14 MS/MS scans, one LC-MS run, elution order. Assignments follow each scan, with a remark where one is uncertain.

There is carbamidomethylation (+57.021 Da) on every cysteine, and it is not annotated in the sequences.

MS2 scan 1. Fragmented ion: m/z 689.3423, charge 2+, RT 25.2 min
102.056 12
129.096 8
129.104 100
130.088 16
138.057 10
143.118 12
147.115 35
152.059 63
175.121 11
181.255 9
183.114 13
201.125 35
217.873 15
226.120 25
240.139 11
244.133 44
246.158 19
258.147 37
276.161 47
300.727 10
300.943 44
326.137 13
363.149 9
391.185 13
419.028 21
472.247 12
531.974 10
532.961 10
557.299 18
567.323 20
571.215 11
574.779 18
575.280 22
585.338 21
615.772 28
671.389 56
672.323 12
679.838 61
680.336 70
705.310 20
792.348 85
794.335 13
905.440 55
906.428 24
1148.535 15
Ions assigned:
* 147.12 = y1 +K
* 276.16 = y2 +E
* 391.19 = y3 +D
* 705.31 = y6 +ANE
* 792.35 = y7 +S
* 905.44 = y8 +I
* 1148.54 = y10 +DK
* 574.78 = y10^2
* 472.25 = b4
* 585.34 = b5 +I
* 615.77 = b11^2
* 129.10 = y1-H2O
* 130.09 = y1-NH3
* 258.15 = y2-H2O
* 326.14 = b3-H2O
* 567.32 = b5-H2O
* 102.06 = a1
* 201.13 = a2
* 679.84 = prec-H2O^2
* 680.34 = prec-NH3^2
* 575.28 = y10^2 M+1
Hits:
1. EVDKISANEDEK picked at isotope +1, confident, 99%
Observed mass: 1376.670 Da (M+1 peak); Order not fixed by the main ion series: E1-V2, D3-K4, A7-E9

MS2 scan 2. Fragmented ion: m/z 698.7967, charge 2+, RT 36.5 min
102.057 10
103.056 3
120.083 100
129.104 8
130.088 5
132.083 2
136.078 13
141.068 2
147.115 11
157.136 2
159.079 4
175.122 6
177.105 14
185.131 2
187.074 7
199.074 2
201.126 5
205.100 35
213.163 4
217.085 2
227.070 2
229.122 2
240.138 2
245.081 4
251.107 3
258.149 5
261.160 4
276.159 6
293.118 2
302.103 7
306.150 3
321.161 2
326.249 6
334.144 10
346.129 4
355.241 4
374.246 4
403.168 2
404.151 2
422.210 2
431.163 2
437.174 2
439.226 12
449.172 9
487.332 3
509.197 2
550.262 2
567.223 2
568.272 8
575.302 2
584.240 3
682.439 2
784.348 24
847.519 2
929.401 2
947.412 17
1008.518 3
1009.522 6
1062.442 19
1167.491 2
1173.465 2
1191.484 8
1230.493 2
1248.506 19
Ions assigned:
* 147.12 = y1 +K
* 276.16 = y2 +E
* 439.23 = y3 +Y
* 568.27 = y4 +E
* 784.35 = y6 +SE
* 947.41 = y7 +Y
* 1062.44 = y8 +D
* 1191.48 = y9 +E
* 1248.51 = y10 +G
* 205.10 = b2 +FG
* 334.14 = b3 +E
* 449.17 = b4 +D
* 129.10 = y1-H2O
* 130.09 = y1-NH3
* 258.15 = y2-H2O
* 550.26 = y4-H2O
* 929.40 = y7-H2O
* 1173.47 = y9-H2O
* 1230.49 = y10-H2O
* 431.16 = b4-H2O
* 177.11 = a2
* 306.15 = a3
* 159.08 = internal-GE-CO
* 187.07 = internal-GE
* 199.07 = internal-SE-H2O
* 217.09 = internal-SE
* 227.07 = internal-ED-H2O
* 245.08 = internal-ED
* 251.11 = internal-YS
* 293.12 = internal-EY
* 302.10 = internal-GED
* 346.13 = internal-SEE
* 509.20 = internal-YSEE
* 102.06 = imm. E
* 120.08 = imm. F
* 136.08 = imm. Y
Hits:
1. FGEDYSEEYEK picked at isotope +1, confident, 99%
Observed mass: 1395.579 Da (M+1 peak); Order not fixed by the main ion series: S6-E7

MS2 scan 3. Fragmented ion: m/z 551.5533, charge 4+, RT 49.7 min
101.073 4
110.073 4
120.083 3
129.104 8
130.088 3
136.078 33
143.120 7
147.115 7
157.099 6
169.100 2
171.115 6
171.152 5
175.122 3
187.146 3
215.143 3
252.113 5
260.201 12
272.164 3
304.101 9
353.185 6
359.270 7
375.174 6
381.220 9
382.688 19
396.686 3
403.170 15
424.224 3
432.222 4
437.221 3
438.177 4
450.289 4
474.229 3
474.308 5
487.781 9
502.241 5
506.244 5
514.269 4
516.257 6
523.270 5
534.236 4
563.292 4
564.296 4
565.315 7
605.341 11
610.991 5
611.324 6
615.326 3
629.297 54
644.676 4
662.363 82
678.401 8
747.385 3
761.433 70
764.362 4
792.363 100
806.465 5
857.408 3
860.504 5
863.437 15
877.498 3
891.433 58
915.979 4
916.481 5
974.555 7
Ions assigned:
* 175.12 = y1 +R
* 450.29 = y3 +FK
* 565.32 = y4 +D
* 678.40 = y5 +L
* 806.47 = y6 +Q
* 877.50 = y7 +A
* 974.56 = y8 +P
* 487.78 = y8^2
* 915.98 = y15^2
* 610.99 = y15^3
* 644.68 = y16^3 +T
* 157.10 = b2 +VG
* 129.10 = a2
* 101.07 = imm. Q
* 110.07 = imm. H
* 120.08 = imm. F
* 136.08 = imm. Y
* 611.32 = y15^3 M+1
* 916.48 = y15^2 M+1
Hits:
1. VGITPLQHMSYPAQLDFKR picked at isotope +2, confident, 99%
Observed mass: 2202.184 Da (M+2 peak); Order not fixed by the main ion series: V1-G2, P5-Y11, F17-K18

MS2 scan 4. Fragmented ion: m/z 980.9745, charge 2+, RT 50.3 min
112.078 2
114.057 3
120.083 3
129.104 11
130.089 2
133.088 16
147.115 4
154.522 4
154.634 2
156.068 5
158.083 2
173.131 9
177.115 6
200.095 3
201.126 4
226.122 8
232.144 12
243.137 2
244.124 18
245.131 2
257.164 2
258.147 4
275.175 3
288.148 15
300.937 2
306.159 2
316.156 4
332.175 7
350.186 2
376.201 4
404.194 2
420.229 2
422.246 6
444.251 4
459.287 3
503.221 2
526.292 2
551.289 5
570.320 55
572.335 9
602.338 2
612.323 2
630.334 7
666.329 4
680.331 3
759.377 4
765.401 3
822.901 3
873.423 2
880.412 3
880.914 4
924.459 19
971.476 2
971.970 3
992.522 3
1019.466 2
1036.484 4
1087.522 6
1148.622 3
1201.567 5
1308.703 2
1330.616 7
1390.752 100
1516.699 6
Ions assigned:
* 147.12 = y1 +K
* 275.18 = y2 +Q
* 422.25 = y3 +F
* 551.29 = y4 +E
* 680.33 = y5 +E
* 924.46 = y7 +PF
* 1087.52 = y8 +Y
* 1201.57 = y9 +N
* 1330.62 = y10 +E
* 1516.70 = y11 +W
* 822.90 = y12^2 +K
* 880.41 = y13^2 +D
* 201.13 = b2 +TV
* 316.16 = b3 +D
* 444.25 = b4 +K
* 630.33 = b5 +W
* 759.38 = b6 +E
* 873.42 = b7 +N
* 1036.48 = b8 +Y
* 129.10 = y1-H2O
* 130.09 = y1-NH3
* 257.16 = y2-H2O
* 258.15 = y2-NH3
* 612.32 = b5-H2O
* 1019.47 = b8-NH3
* 173.13 = a2
* 602.34 = a5
* 971.48 = prec-H2O^2
* 971.97 = prec-NH3^2
* 503.22 = internal-PFEE
* 120.08 = imm. F
* 880.91 = y13^2 M+1
Hits:
1. TVDKWENYPFEEFQK picked at isotope +1, confident, 99%
Observed mass: 1959.934 Da (M+1 peak); Order not fixed by the main ion series: T1-V2, P9-F10

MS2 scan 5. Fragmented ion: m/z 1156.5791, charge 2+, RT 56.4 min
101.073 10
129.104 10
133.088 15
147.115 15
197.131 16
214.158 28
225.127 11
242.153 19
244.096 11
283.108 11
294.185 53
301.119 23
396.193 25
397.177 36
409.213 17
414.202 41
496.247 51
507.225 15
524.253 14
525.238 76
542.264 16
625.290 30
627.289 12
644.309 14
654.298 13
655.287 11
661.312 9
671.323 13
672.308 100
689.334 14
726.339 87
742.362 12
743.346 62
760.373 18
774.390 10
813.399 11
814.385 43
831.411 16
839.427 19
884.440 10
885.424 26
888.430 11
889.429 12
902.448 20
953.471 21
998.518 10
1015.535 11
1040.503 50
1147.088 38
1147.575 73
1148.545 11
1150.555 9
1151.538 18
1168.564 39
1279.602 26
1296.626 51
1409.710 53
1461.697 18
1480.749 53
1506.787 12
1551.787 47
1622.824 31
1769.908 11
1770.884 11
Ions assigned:
* 147.12 = y1 +K
* 294.19 = y2 +F
* 409.21 = y3 +D
* 496.25 = y4 +S
* 625.29 = y5 +E
* 726.34 = y6 +T
* 839.43 = y7 +I
* 953.47 = y8 +N
* 1040.50 = y9 +S
* 1168.56 = y10 +Q
* 1296.63 = y11 +Q
* 1409.71 = y12 +L
* 1480.75 = y13 +A
* 1551.79 = y14 +A
* 1622.82 = y15 +A
* 1769.91 = y16 +F
* 242.15 = b2 +QL
* 414.20 = b4 +GD
* 542.26 = b5 +Q
* 689.33 = b6 +F
* 760.37 = b7 +A
* 831.41 = b8 +A
* 902.45 = b9 +A
* 1015.54 = b10 +L
* 129.10 = y1-H2O
* 1150.56 = y10-H2O
* 1151.54 = y10-NH3
* 1279.60 = y11-NH3
* 225.13 = b2-NH3
* 396.19 = b4-H2O
* 397.18 = b4-NH3
* 524.25 = b5-H2O
* 525.24 = b5-NH3
* 671.32 = b6-H2O
* 672.31 = b6-NH3
* 742.36 = b7-H2O
* 743.35 = b7-NH3
* 813.40 = b8-H2O
* 814.39 = b8-NH3
* 884.44 = b9-H2O
* 885.42 = b9-NH3
* 101.07 = a1
* 214.16 = a2
* 1147.58 = prec-NH3^2
* 244.10 = internal-DQ
* 301.12 = internal-GDQ
Hits:
1. QLGDQFAAALQQSNITESDFK picked at isotope +1, confident, 99%
Observed mass: 2311.144 Da (M+1 peak); Order not fixed by the main ion series: Q1-L2, G3-D4

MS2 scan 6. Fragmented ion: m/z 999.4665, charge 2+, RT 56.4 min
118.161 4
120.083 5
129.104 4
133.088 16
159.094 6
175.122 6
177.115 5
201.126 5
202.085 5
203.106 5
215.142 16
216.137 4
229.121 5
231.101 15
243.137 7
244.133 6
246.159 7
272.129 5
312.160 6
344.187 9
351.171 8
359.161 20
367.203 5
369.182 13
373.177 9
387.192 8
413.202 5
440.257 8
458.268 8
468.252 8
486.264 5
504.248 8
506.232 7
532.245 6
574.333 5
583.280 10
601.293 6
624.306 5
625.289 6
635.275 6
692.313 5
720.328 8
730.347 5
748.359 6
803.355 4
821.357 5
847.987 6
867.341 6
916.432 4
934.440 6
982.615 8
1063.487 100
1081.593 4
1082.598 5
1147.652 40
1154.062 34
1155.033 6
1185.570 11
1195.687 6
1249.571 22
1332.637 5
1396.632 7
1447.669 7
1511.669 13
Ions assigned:
* 175.12 = y1 +R
* 246.16 = y2 +A
* 504.25 = y4 +EE
* 720.33 = y6 +TD
* 1063.49 = y9 +PVM(+15.99)
* 532.25 = y9^2
* 1249.57 = y10 +W
* 625.29 = y10^2
* 1396.63 = y11 +F
* 1511.67 = y12 +D
* 243.14 = b2 +EI
* 387.19 = b4 +SG
* 486.26 = b5 +V
* 601.29 = b6 +D
* 748.36 = b7 +F
* 934.44 = b8 +W
* 1185.57 = y10-CH4SO
* 1332.64 = y11-CH4SO
* 1447.67 = y12-CH4SO
* 312.16 = b3-H2O
* 369.18 = b4-H2O
* 468.25 = b5-H2O
* 583.28 = b6-H2O
* 730.35 = b7-H2O
* 916.43 = b8-H2O
* 215.14 = a2
* 458.27 = a5
* 201.13 = internal-IS
* 244.13 = internal-SGV
* 272.13 = internal-GVD
* 359.16 = internal-SGVD
* 120.08 = imm. F
* 159.09 = imm. W
Hits:
1. EISGVDFWPVM(+15.99)TDEEAR picked at isotope +1, confident, 98%
Observed mass: 1996.918 Da (M+1 peak); Order not fixed by the main ion series: E1-I2, S3-G4, P9-M11, T12-D13

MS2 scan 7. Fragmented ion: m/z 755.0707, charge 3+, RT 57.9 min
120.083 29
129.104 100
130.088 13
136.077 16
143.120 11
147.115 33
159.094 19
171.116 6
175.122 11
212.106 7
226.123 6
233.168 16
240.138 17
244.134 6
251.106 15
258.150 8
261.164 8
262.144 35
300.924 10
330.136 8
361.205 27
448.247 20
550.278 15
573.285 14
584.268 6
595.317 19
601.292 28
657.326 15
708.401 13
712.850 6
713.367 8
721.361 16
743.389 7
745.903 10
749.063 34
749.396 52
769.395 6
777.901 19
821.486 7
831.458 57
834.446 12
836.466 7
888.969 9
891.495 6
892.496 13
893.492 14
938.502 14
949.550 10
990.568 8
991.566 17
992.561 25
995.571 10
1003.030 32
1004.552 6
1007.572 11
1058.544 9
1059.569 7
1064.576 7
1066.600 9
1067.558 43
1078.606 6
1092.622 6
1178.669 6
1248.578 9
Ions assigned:
* 147.12 = y1 +K
* 262.14 = y2 +D
* 448.25 = y4 +SV
* 595.32 = y5 +F
* 708.40 = y6 +L
* 821.49 = y7 +L
* 949.55 = y8 +Q
* 1064.58 = y9 +D
* 831.46 = y14^2
* 888.97 = y15^2 +D
* 938.50 = y16^2 +V
* 1003.03 = y17^2 +E
* 1067.56 = y18^2 +E
* 258.15 = b2 +KE
* 601.29 = b5 +EVD
* 550.28 = b9^2
* 657.33 = b11^2 +VD
* 721.36 = b12^2 +Q
* 777.90 = b13^2 +L
* 834.45 = b14^2 +L
* 1058.54 = b18^2
* 129.10 = y1-H2O
* 130.09 = y1-NH3
* 244.13 = y2-H2O
* 240.14 = b2-H2O
* 584.27 = b5-NH3
* 712.85 = b12-NH3^2
* 769.40 = b13-NH3^2
* 749.06 = prec-NH3^3
* 233.17 = internal-LF-CO
* 261.16 = internal-LF
* 330.14 = internal-DVD
* 120.08 = imm. F
* 749.40 = prec-NH3^3 M+1
Hits:
1. KEEVDLRNDVDQLLFSVDK picked at isotope +1, confident, 99%
Observed mass: 2262.190 Da (M+1 peak); Order not fixed by the main ion series: L6-D9, S16-V17

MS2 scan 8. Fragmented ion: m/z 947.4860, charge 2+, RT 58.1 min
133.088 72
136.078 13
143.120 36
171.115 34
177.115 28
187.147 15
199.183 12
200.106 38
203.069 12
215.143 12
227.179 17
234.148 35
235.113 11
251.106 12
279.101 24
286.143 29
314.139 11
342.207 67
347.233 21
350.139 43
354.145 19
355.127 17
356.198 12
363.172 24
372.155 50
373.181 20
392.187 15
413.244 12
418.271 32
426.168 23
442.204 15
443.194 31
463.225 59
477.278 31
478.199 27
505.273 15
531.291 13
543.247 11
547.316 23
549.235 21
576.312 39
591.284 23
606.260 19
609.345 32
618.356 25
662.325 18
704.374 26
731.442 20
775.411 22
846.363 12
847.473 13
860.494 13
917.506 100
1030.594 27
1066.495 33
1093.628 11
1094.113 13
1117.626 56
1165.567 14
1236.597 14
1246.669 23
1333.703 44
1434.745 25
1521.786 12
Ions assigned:
* 234.15 = y2 +SK
* 347.23 = y3 +L
* 418.27 = y4 +A
* 547.32 = y5 +E
* 618.36 = y6 +A
* 731.44 = y7 +L
* 917.51 = y9 +GE
* 1030.59 = y10 +I
* 1117.63 = y11 +S
* 1246.67 = y12 +E
* 1333.70 = y13 +S
* 1434.75 = y14 +T
* 1521.79 = y15 +S
* 171.12 = b2 +AV
* 286.14 = b3 +N(+0.98)
* 373.18 = b4 +S
* 442.20 = b5-H2O
* 543.25 = b6-H2O
* 846.36 = b9-H2O
* 143.12 = a2
* 413.24 = internal-IGEL
Hits:
1. AVN(+0.98)SSTSESIGELAEALSK, confident, 99%
Mass error: +19.0 ppm; Observed mass: 1892.957 Da; Order not fixed by the main ion series: A1-V2, G11-E12, S18-K19

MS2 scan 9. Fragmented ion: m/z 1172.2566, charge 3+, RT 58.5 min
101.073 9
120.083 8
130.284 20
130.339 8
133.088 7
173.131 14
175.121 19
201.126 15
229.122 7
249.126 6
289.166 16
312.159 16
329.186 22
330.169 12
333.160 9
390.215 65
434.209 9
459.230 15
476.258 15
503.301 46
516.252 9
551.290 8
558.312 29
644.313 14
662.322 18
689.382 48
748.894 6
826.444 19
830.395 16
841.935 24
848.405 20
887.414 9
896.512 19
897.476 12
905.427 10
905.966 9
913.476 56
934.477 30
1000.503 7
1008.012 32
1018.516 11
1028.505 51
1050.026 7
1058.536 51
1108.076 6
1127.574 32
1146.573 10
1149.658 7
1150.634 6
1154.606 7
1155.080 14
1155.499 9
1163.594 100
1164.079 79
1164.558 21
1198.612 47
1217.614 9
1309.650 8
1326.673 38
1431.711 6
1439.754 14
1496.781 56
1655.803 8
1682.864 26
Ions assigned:
* 558.31 = y4
* 896.51 = y8
* 1149.66 = y11 +PGV
* 201.13 = b2 +SI
* 329.19 = b3 +Q
* 476.26 = b4 +F
* 312.16 = b3-NH3
* 459.23 = b4-NH3
* 173.13 = a2
* 101.07 = imm. Q
* 120.08 = imm. F
Hits:
1. SIQFVDFDGQQYQLISDEHNPGVPAGIPWQK picked at isotope +1, possible, 50%
Observed mass: 3513.748 Da (M+1 peak)

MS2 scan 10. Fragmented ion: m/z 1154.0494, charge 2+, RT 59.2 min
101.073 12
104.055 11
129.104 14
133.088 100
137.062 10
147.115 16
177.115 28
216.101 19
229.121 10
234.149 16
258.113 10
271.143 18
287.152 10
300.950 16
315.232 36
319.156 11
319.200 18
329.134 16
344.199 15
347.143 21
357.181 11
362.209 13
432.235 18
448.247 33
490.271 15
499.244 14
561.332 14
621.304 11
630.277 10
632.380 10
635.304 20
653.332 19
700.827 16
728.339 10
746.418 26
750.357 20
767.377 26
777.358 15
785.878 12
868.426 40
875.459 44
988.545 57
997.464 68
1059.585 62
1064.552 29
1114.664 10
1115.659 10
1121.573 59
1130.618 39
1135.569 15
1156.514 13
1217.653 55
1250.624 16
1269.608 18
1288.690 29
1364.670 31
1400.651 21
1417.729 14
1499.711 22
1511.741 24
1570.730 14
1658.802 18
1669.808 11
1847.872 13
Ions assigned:
* 147.12 = y1 +K
* 234.15 = y2 +S
* 362.21 = y3 +Q
* 490.27 = y4 +Q
* 653.33 = y5 +Y
* 767.38 = y6 +N
* 868.43 = y7 +T
* 1064.55 = y9 +PV
* 1121.57 = y10 +G
* 1250.62 = y11 +E
* 1364.67 = y12 +N
* 1511.74 = y13 +F
* 1658.80 = y14 +F
* 216.10 = b3 +AGS
* 347.14 = b4 +M
* 129.10 = y1-H2O
* 344.20 = y3-H2O
* 750.36 = y6-NH3
* 329.13 = b4-H2O
* 499.24 = b6-H2O
* 630.28 = b7-H2O
* 777.36 = b8-H2O
* 101.07 = a2
* 104.06 = imm. M
Hits:
1. AGSMIGMFFNEGPVTNYQQSK picked at isotope +1, confident, 99%
Observed mass: 2306.084 Da (M+1 peak); Order not fixed by the main ion series: A1-S3, I5-M7, P13-V14

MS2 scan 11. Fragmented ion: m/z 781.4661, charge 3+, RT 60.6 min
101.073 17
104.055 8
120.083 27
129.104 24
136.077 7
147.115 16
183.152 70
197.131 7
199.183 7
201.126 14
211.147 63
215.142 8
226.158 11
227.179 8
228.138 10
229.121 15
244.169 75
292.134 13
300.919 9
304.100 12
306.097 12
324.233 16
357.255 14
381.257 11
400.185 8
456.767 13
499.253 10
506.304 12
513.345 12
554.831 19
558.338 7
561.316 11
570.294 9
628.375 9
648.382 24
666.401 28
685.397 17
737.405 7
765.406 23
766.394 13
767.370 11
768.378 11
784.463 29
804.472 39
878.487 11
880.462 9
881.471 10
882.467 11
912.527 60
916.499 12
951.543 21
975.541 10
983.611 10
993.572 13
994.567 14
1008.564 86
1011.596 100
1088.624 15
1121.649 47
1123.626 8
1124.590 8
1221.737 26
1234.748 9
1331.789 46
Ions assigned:
* 147.12 = y1 +K
* 244.17 = y2 +P
* 357.26 = y3 +I
* 648.38 = y5 +YQ
* 804.47 = y7 +GV
* 951.54 = y8 +F
* 1008.56 = y9 +G
* 1121.65 = y10 +I
* 1331.79 = y12 +PI
* 666.40 = y12^2
* 513.35 = b5
* 628.38 = b6 +N(+0.98)
* 685.40 = b7 +G
* 784.46 = b8 +V
* 912.53 = b9 +Q
* 456.77 = b9^2
* 1011.60 = b10 +V
* 506.30 = b10^2
* 554.83 = b11^2 +P
* 1221.74 = b12 +I
* 993.57 = b19^2
* 129.10 = y1-H2O
* 226.16 = y2-H2O
* 211.15 = b2-NH3
* 994.57 = b10-NH3
* 197.13 = internal-VP
* 199.18 = internal-II-CO
* 201.13 = internal-VT
* 215.14 = internal-TL
* 227.18 = internal-II
* 228.14 = internal-VQ
* 292.13 = internal-YQ
* 324.23 = internal-PII
* 381.26 = internal-PIIG
* 400.19 = internal-N(+0.98)GVQ
* 101.07 = imm. Q
* 120.08 = imm. F
* 136.08 = imm. Y
Hits:
1. KVTLAN(+0.98)GVQVPIIGFGVYQIPK, confident, 98%
Mass error: +15.1 ppm; Observed mass: 2341.376 Da; Order not fixed by the main ion series: K1-A5, G16-V17, Y18-Q19

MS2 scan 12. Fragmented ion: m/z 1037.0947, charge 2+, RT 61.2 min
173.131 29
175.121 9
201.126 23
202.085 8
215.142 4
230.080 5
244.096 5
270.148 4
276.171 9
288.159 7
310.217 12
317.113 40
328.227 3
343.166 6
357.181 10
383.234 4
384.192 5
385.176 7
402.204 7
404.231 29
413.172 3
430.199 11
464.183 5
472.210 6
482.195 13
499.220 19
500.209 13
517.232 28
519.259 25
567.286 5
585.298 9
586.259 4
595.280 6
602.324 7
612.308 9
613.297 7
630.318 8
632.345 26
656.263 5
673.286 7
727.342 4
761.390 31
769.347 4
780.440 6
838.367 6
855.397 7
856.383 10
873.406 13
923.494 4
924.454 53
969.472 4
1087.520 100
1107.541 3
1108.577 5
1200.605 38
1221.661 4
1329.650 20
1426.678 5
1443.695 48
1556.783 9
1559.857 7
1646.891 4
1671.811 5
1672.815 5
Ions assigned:
* 923.49 = y9
* 1108.58 = y11 +NA
* 1221.66 = y12 +L
* 1559.86 = y15 +PQL
* 780.44 = y15^2
* 1646.89 = y16 +S
* 215.14 = b2 +IT
* 328.23 = b3 +L
* 201.13 = y2-NH3
* 602.32 = y12-H2O^2
* 310.22 = b3-H2O
Hits:
1. ITLVSPQLLNAYAVAETAAK, possible, 55%
Observed mass: 2072.175 Da

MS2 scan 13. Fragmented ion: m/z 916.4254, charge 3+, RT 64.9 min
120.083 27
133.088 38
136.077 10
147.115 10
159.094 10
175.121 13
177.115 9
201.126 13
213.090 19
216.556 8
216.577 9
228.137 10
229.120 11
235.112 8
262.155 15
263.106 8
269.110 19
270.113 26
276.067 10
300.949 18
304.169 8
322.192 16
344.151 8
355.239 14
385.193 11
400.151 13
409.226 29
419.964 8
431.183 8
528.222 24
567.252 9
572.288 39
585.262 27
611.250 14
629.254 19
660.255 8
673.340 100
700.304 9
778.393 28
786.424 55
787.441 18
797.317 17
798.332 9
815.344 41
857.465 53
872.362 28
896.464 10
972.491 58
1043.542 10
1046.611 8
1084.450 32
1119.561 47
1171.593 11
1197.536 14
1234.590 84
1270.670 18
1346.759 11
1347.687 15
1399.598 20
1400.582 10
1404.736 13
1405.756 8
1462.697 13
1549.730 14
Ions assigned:
* 175.12 = y1 +R
* 262.16 = y2 +S
* 409.23 = y3 +F
* 572.29 = y4 +Y
* 673.34 = y5 +T
* 786.42 = y6 +I
* 857.47 = y7 +A
* 972.49 = y8 +D
* 1119.56 = y9 +F
* 1234.59 = y10 +D
* 1347.69 = y11 +I
* 1462.70 = y12 +D
* 1549.73 = y13 +S
* 269.11 = b2 +MH
* 400.15 = b3 +M
* 629.25 = b5 +QT
* 815.34 = b6 +W
* 872.36 = b7 +G
* 1084.45 = b9 +PD
* 1197.54 = b10 +L
* 1399.60 = b12 +SD
* 700.30 = b12^2
* 611.25 = b5-H2O
* 201.13 = internal-LS
* 213.09 = internal-PD
* 229.12 = internal-DL
* 235.11 = internal-FS
* 263.11 = internal-DF
* 270.11 = internal-GPD
* 344.15 = internal-DID
* 431.18 = internal-DLSD
* 120.08 = imm. F
* 136.08 = imm. Y
* 159.09 = imm. W
Hits:
1. MHMQTWGPDLSDIDFDAITYFSR picked at isotope +1, confident, 99%
Observed mass: 2746.254 Da (M+1 peak); Order not fixed by the main ion series: M1-H2, Q4-T5, P8-D9

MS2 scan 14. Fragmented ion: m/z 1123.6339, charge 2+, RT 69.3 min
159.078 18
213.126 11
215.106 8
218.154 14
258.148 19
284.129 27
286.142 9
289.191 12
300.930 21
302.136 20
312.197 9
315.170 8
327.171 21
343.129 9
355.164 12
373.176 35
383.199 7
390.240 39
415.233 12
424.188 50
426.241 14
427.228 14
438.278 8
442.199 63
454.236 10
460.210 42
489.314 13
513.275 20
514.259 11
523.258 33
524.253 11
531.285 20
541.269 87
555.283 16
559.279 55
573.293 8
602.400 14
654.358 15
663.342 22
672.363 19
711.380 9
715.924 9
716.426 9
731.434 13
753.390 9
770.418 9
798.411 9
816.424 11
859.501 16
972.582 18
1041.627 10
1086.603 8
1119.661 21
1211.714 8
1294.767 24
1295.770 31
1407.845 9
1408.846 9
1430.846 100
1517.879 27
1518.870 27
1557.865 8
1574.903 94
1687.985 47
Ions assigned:
* 218.15 = y2 +AK
* 289.19 = y3 +A
* 390.24 = y4 +T
* 489.31 = y5 +V
* 602.40 = y6 +L
* 731.43 = y7 +E
* 859.50 = y8 +Q
* 972.58 = y9 +L
* 1119.66 = y10 +F
* 1430.85 = y13 +PTL
* 715.92 = y13^2
* 1517.88 = y14 +S
* 1574.90 = y15 +G
* 1687.99 = y16 +I
* 159.08 = b2 +SA
* 258.15 = b3 +V
* 373.18 = b4 +D
* 460.21 = b5 +S
* 559.28 = b6 +V
* 672.36 = b7 +I
* 816.42 = b9 +GS
* 1557.87 = y15-NH3
* 355.16 = b4-H2O
* 442.20 = b5-H2O
* 541.27 = b6-H2O
* 654.36 = b7-H2O
* 711.38 = b8-H2O
* 798.41 = b9-H2O
* 531.29 = a6
* 215.11 = internal-VD
* 286.14 = internal-AVD
* 312.20 = internal-PTL
* 716.43 = y13^2 M+1
* 1518.87 = y14 M+1
Hits:
1. SAVDSVIGSPTLFLQELVTAAK, confident, 99%
Mass error: +14.5 ppm; Observed mass: 2245.253 Da; Order not fixed by the main ion series: S1-A2, P10-L12, A21-K22

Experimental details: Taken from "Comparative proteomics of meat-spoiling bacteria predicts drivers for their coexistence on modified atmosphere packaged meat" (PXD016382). Experimental condition: material: bacterial cells; medium: meat simulation medium; time: exponential growth phase. Enzyme used for proteolysis: trypsin. Instrument = Q Exactive HF-X; fragmentation = HCD.